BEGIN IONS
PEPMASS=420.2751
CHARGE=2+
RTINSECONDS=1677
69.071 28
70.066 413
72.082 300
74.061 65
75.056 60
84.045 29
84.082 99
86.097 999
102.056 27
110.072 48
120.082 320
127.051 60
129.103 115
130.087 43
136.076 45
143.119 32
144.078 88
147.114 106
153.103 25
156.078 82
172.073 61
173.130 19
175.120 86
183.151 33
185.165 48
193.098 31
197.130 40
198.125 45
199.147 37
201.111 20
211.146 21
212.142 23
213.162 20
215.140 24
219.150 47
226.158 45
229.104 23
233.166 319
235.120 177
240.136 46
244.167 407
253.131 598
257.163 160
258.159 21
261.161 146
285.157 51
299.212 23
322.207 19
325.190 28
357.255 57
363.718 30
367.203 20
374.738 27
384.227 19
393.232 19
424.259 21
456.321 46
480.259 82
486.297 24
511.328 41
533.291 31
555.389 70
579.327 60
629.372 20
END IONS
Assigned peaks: 147.11: y1; 244.17: y2; 357.26: y3; 456.32: y4; 555.39: y5; 172.07: b1; 285.16: b2; 384.23: b3; 129.10: y1-18; 130.09: y1-17; 226.16: y2-18; 367.20: b3-17; 144.08: a1; 257.16: a2; 183.15: int(IP-28); 185.17: int(LV-28); 199.15: int(VV); 211.15: int(IP); 213.16: int(LV); 70.07: P immonium; 72.08: V immonium; 84.08: K-17 immonium; 86.10: L/I immonium
Best match: [+57.0215]-NLVVIPK (90%)
Formula: C39H70N10O10
Calculated mass: 838.5276 Da
Cleavages seen: 6 of 6
Protein: Aldo-keto reductase family 1 member B1 (AKR1B1, P15121)
Residues: 257-263
Protein's organism: Homo sapiens
Order taken from the database: none

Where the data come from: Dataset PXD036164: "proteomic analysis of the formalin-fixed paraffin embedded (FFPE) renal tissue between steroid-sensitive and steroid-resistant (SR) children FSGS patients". Sample source (organism): Homo sapiens. Sample conditions: material: kidney biopsy, formalin-fixed paraffin-embedded; clinical group: focal segmental glomerulosclerosis (children). Digested with trypsin. Instrument = Q Exactive HF; fragmentation = HCD.